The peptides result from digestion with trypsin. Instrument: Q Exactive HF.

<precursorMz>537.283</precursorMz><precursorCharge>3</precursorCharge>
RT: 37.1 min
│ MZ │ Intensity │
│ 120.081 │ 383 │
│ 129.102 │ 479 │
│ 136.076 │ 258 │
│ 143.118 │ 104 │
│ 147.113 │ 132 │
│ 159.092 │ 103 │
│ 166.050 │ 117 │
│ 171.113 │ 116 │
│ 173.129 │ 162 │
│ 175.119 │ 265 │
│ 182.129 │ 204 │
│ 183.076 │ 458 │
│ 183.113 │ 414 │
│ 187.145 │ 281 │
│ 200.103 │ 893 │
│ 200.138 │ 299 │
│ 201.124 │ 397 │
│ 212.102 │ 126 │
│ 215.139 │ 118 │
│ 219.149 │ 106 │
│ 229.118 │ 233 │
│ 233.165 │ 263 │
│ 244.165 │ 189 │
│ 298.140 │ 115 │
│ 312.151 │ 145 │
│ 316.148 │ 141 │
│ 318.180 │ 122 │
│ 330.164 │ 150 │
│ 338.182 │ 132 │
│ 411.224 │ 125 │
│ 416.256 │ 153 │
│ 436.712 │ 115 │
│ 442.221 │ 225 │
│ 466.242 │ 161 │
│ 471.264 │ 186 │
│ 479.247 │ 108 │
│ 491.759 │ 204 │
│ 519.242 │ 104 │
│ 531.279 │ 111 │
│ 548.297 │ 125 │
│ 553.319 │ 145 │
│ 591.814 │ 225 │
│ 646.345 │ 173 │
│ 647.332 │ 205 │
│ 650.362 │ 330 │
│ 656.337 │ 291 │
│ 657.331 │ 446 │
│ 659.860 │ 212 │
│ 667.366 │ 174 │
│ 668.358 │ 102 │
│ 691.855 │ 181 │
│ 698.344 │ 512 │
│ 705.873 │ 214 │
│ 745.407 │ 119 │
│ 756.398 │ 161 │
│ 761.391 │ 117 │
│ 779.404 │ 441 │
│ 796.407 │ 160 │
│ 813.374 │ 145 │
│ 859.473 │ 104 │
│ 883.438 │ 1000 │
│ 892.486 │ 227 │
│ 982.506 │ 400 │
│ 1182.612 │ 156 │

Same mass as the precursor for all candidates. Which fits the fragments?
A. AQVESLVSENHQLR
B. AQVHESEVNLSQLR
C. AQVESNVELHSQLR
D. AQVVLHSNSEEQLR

A; AQVESLVSENHQLR. Per candidate, the matched b and y ions number 15 for A, 5 for B, 8 for C and 6 for D.

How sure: very strong
Peak identities: [(175.119, "y1+"), (183.076, "b2-NH3+"), (200.103, "b2+"), (298.140, "internal-VES-H2O"), (316.148, "internal-VES"), (330.164, "internal-ESL"), (416.256, "y3+"), (442.221, "y7++"), (491.759, "y8++"), (531.279, "parent-H2O+++"), (548.297, "y9++"), (553.319, "y4+"), (591.814, "y10++"), (647.332, "y11-H2O++"), (656.337, "y11++"), (667.366, "y5+"), (705.873, "y12++"), (761.391, "y13-NH3++"), (796.407, "y6+"), (883.438, "y7+"), (982.506, "y8+"), (1182.612, "y10+")]
Looks chimeric with: QVAGSM[Oxidation]KLELAQYR, charge 3, m/z 537.28; its peaks: y2+ 338.182, y3+ 466.242, y5+ 650.362, y6+ 779.404, y7+ 892.486